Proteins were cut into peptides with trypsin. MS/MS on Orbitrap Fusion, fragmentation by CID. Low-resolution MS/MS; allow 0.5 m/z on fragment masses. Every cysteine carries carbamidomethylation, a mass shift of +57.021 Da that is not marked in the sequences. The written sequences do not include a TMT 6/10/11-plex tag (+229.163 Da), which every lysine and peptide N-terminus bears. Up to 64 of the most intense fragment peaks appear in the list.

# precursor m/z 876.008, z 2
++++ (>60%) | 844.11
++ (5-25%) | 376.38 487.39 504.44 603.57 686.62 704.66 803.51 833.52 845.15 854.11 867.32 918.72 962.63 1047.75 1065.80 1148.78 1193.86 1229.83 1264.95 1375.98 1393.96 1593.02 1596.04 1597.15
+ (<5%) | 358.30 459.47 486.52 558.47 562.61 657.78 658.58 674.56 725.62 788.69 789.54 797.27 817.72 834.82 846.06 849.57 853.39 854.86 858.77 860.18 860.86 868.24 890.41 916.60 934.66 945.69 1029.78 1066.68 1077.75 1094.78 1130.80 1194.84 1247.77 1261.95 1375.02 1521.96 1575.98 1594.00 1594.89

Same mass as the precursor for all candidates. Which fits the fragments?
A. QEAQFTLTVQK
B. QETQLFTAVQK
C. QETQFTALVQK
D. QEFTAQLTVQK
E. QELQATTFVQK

The answer is A. Matched ions (b and y): 21 for A, 12 for B, 10 for C, 15 for D and 10 for E.

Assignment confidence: 0.99
Fragment matches:
* 867.32 = p-H2O 2+
* 487.39 = b2
* 1148.78 = b8
* 686.62 = y4-H2O or b4
* 1264.95 = y9
* 704.66 = y4
* 603.57 = y3
* 918.72 = y6
* 1375.98 = b10
* 1229.83 = b9-H2O
* 1065.80 = y7
* 376.38 = y1
* 833.52 = b5
* 1393.96 = y10
* 504.44 = y2
* 1193.86 = y8
* 558.47 = b3
* 934.66 = b6
* 658.58 = a4
* 1130.80 = b8-H2O
* 1029.78 = b7-H2O
* 817.72 = y5
* 358.30 = b1
* 1247.77 = b9
* 916.60 = b6-H2O
* 486.52 = y2-H2O
* 1066.68 = y7 13C
* 1194.84 = y8 13C
* 459.47 = a2